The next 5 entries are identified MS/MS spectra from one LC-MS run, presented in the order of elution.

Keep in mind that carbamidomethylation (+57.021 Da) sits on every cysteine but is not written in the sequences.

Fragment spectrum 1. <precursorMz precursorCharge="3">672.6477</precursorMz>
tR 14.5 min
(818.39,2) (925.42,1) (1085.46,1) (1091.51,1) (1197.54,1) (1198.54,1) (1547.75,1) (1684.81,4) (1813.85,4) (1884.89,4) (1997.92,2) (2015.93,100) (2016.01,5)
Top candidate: MAEHIVHLCTDEELYR [fairly confident]
Matched intensity: 94%
Cleavages seen: 7 of 15
Protein: starch synthase (Amuc_1869, B2UN72)
Protein's organism: Akkermansia muciniphila
Precursor neutral mass: 2014.921 Da
Annotated peaks: 818.39 = b7; 925.42 = y7; 1085.46 = y8; 1091.51 = b9; 1198.54 = y9; 1547.75 = y12; 1684.81 = y13; 1813.85 = y14; 1884.89 = y15; 2015.93 = p

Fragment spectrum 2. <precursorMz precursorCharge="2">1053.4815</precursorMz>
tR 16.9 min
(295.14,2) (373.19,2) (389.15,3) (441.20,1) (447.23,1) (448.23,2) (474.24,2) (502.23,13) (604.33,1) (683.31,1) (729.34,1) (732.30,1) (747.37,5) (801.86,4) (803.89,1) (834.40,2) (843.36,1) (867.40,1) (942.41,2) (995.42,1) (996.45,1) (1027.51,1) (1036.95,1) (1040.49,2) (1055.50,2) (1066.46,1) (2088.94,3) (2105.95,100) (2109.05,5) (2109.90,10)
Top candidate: AGMLEPEDVVACSGSGVSGAGR [fairly confident]
Matched intensity: 74%
Cleavages seen: 7 of 21
Protein: N-acetyl-gamma-glutamyl-phosphate reductase (argC, B2UKZ6)
Protein's organism: Akkermansia muciniphila
Precursor neutral mass: 2104.948 Da
Annotated peaks: 373.19 = b4; 447.23 = y5; 474.24 = a5; 502.23 = b5; 747.37 = y9; 834.40 = y10; 843.36 = b8; 867.40 = y18(2+); 942.41 = b9; 2105.95 = p

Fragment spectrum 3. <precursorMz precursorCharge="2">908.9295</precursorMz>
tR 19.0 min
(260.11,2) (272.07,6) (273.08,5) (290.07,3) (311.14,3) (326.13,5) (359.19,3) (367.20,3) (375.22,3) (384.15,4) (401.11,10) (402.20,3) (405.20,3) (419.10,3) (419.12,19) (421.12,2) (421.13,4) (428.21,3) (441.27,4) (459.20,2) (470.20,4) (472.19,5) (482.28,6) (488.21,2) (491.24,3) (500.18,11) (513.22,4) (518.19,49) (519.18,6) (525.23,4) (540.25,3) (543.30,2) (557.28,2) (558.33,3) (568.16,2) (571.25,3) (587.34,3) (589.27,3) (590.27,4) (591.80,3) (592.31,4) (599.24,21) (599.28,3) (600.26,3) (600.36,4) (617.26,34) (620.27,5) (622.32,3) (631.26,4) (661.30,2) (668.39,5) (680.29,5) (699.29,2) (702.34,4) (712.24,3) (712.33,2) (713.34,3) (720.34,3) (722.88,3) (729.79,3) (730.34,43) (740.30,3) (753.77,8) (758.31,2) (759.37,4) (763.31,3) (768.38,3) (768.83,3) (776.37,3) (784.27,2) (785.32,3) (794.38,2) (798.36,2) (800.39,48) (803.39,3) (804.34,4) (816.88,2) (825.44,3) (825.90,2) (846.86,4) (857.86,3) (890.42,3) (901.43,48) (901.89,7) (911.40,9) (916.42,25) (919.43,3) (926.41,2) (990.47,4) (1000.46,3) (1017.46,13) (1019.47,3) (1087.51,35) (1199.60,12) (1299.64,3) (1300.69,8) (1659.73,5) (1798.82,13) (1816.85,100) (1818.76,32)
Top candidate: ECEVVLWTPEEAQAR [fairly confident]
Matched intensity: 59%
Cleavages seen: 6 of 14
Protein: Glycerol-3-phosphate dehydrogenase [NAD(P)+] (gpsA, B2UQ94)
Protein's organism: Akkermansia muciniphila
Precursor neutral mass: 1815.844 Da
Annotated peaks: 272.07 = b2-H2O; 401.11 = b3-H2O; 419.12 = b3; 441.27 = EVVL internal; 500.18 = b4-H2O; 518.19 = b4; 589.27 = a5; 591.80 = y10-H2O(2+); 599.24 = b5-H2O; 617.26 = b5; 712.33 = b6-H2O; 730.34 = b6; 800.39 = y7; 901.43 = y8; 916.42 = b7; 1017.46 = b8; 1087.51 = y9; 1816.85 = p

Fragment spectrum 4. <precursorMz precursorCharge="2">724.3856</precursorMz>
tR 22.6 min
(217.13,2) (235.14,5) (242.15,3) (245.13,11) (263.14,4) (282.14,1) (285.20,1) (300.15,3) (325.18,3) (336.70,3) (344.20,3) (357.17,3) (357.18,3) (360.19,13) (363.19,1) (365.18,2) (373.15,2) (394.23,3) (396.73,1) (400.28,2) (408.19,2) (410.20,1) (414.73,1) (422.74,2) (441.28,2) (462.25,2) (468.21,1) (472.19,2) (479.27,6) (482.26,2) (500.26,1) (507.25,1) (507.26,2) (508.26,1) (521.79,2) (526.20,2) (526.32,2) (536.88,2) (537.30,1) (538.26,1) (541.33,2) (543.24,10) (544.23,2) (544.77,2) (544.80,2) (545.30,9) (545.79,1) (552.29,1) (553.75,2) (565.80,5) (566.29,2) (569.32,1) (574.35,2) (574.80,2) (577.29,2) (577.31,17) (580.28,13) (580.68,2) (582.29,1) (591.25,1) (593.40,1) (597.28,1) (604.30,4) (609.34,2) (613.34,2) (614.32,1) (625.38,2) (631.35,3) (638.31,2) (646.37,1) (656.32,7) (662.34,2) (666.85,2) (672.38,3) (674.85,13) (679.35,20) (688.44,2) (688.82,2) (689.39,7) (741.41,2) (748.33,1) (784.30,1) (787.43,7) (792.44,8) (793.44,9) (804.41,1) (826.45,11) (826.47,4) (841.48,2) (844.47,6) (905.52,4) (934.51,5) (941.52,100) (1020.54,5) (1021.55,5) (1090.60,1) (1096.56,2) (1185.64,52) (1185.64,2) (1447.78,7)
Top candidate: DALQDLLVNYAGR [fairly confident]
Matched intensity: 18%
Cleavages seen: 7 of 12
Precursor neutral mass: 1446.757 Da
Annotated peaks: 282.14 = b3-H2O; 300.15 = b3; 396.73 = y7(2+); 410.20 = b4-H2O; 543.24 = b5; 565.80 = y10-H2O(2+); 566.29 = y10-NH3(2+); 574.80 = y10(2+); 580.28 = y5; 631.35 = y11(2+); 638.31 = b6-H2O; 656.32 = b6; 662.34 = y6-NH3; 679.35 = y6; 792.44 = y7; 905.52 = y8; 1020.54 = y9

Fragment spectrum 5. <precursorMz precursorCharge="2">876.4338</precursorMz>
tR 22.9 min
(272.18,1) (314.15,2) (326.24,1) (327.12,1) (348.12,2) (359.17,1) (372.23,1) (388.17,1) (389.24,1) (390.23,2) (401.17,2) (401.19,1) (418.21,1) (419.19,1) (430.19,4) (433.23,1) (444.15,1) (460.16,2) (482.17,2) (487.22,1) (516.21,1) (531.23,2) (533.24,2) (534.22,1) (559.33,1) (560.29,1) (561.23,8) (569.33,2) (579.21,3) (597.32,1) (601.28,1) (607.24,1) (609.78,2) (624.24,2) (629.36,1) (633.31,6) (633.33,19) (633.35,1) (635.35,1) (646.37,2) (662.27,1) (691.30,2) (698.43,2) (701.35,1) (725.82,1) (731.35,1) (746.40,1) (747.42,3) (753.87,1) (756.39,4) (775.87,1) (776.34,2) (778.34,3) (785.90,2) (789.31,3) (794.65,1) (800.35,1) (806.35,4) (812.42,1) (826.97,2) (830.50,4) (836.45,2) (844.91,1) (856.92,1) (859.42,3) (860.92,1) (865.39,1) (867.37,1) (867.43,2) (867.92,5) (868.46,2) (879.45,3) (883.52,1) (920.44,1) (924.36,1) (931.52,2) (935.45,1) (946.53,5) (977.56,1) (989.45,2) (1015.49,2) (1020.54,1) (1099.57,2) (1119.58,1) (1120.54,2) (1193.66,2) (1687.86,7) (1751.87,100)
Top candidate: SPSFCNLSILPELM[Oxidation]K [fairly confident]
Matched intensity: 52%
Cleavages seen: 5 of 14
Protein: NADH-quinone oxidoreductase subunit D (nuoD, B2ULZ0)
Protein's organism: Akkermansia muciniphila
Precursor neutral mass: 1750.853 Da
Annotated peaks: 401.19 = b4-H2O; 419.19 = b4; 569.33 = y5-CH4SO; 579.21 = b5; 633.33 = y5; 746.40 = y6; 775.87 = y13-NH3(2+); 789.31 = b7-NH3; 806.35 = b7; 867.43 = p-H2O(2+); 867.92 = p-NH3(2+); 946.53 = y8; 989.45 = b9-NH3; 1751.87 = p
Likely interfering peptide: MTDNVTNFLASGIEIK/2 at m/z 876.94, with 348.12 = b3; 389.24 = y3; 561.23 = b5; 646.37 = y6; 662.27 = b6; 830.50 = y8; 977.56 = y9

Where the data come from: The sample originates from Akkermansia muciniphila ATCC BAA-835. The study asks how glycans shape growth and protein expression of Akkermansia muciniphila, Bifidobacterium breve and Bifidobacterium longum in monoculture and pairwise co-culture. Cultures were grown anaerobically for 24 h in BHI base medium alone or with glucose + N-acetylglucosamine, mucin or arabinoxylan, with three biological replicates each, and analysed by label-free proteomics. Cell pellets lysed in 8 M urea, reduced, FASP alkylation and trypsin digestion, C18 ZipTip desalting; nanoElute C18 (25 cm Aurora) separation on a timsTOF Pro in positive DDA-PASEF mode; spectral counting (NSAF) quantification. Experimental condition: strain: ATCC BAA-835; treatment: monoculture; medium: BHI base medium; material: cell pellet; time: 24 h. The protease used was trypsin. What were the spectra measured on? timsTOF Pro.